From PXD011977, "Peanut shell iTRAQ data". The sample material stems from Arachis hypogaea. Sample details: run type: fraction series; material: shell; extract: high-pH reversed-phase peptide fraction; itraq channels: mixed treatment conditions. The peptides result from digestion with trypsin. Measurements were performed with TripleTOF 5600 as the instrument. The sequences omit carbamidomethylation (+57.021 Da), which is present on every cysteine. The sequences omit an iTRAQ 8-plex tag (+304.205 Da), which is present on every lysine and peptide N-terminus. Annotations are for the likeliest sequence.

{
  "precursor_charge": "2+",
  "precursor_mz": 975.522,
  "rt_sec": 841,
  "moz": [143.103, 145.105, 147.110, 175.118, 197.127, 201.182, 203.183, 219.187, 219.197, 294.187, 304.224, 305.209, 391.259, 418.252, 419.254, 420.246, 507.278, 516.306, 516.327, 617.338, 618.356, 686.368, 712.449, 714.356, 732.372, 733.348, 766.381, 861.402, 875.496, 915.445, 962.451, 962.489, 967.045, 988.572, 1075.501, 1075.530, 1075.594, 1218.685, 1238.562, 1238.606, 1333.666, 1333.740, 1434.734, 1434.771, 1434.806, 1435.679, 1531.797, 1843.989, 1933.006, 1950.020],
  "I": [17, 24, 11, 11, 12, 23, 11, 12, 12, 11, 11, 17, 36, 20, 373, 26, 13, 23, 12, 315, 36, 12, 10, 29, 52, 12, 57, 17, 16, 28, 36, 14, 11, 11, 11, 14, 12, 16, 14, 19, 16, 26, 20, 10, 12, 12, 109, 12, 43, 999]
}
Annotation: 175.118 y1, 617.338 y6, 732.372 y7, 861.402 y8, 962.451 y9, 1075.530 y10, 1238.606 y11, 1434.734 y13, 1531.797 y14, 766.381 y14^2+, 419.254 b1, 516.306 b2, 875.496 b5, 988.572 b6, 1218.685 b8, 714.356 y7-18, 391.259 a1, 1950.020 p, 197.127 PV internal
Sequence: NPPVYITEN[+0.9840]GVAQSR - confident, 99%
Chemical formula: C78[13C]7H136N23[15N]O28
Theoretical neutral mass: 1949.0161 Da
Explained intensity: 81%
Stretches of unproven order: P3-V4, G10-S14